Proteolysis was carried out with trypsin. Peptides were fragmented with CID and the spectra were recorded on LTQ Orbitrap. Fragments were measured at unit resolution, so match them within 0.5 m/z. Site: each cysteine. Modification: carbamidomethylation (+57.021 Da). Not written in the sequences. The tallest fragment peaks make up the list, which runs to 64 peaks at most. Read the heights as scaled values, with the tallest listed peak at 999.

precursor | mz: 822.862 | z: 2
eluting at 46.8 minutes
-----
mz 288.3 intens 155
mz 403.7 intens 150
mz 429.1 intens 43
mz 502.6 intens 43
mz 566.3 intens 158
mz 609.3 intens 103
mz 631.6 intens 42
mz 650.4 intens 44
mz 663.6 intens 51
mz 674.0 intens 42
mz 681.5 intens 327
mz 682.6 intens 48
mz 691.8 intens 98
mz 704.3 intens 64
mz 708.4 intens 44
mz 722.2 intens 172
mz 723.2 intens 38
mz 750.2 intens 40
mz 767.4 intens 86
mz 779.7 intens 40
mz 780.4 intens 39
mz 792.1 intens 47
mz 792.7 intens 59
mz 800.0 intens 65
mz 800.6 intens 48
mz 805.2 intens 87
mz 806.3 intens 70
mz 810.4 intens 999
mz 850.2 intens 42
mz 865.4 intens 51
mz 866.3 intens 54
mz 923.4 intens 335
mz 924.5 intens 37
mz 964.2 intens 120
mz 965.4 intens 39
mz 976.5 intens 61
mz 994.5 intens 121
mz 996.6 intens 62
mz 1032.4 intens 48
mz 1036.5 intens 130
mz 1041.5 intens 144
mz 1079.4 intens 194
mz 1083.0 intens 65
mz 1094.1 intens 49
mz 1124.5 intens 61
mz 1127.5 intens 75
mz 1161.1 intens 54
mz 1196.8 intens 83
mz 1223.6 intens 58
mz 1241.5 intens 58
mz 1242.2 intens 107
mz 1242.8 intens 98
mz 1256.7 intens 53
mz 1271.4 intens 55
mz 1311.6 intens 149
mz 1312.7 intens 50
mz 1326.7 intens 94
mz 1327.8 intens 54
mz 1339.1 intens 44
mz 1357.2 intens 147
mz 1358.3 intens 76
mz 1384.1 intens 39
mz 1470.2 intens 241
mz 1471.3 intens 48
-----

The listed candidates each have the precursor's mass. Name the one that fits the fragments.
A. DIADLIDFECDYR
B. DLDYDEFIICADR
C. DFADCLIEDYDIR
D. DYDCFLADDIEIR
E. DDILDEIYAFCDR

Answer: C, DFADCLIEDYDIR. Matched b and y ions per candidate: 4 for A, 3 for B, 17 for C, 3 for D and 1 for E.

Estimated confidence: high
Ions assigned: 288.3 (y2); 566.3 (y4); 681.5 (y5); 810.4 (y6); 923.4 (y7); 1036.5 (y8); 1196.8 (y9); 1311.6 (y10); 691.8 (y11^2); 609.3 (b5); 722.2 (b6); 964.2 (b8); 1079.4 (b9); 704.3 (b6-H2O); 682.6 (y5 13C); 723.2 (b6 13C); 924.5 (y7 13C); 965.4 (b8 13C); 1312.7 (y10 13C)